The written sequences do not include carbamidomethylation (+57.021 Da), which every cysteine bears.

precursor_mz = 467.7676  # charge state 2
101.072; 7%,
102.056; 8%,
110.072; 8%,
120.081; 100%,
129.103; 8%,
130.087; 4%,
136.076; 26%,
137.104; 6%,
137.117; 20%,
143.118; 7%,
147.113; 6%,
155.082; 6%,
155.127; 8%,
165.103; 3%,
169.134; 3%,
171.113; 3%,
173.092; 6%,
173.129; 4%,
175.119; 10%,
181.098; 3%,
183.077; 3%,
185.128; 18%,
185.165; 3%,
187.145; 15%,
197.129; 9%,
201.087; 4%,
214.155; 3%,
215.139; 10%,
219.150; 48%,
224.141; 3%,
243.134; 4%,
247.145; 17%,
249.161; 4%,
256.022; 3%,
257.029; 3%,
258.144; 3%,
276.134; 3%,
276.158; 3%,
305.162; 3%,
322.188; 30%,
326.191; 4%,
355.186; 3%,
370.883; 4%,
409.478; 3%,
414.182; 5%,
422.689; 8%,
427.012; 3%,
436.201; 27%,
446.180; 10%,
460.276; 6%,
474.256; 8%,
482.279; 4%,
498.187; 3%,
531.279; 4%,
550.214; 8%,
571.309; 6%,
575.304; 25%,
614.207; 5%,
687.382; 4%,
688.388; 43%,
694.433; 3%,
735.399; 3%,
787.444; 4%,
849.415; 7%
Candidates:
  FVITTTSR[Label:13C(6)15N(4)] - 99%
Mods: a heavy SILAC label on R8 | Mass error: +5.1 ppm | Bond coverage: 4 of 7 | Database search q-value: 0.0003 | Protein: Structural maintenance of chromosomes flexible hinge domain-containing protein 1 (SMCHD1, A6NHR9) | Location: 72-79 | Observed mass: 933.521 Da
Fragment annotation: [(120.081, "imm(F)"), (185.128, "y1"), (187.145, "internal-IT-CO"), (197.129, "internal-IT-H2O"), (215.139, "internal-IT"), (219.150, "a2"), (247.145, "b2"), (474.256, "y4"), (575.304, "y5"), (688.388, "y6")]

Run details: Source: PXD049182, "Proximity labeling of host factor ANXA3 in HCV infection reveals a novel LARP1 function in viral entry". Enzyme: trypsin. Instrument: Q Exactive (fragmentation by HCD).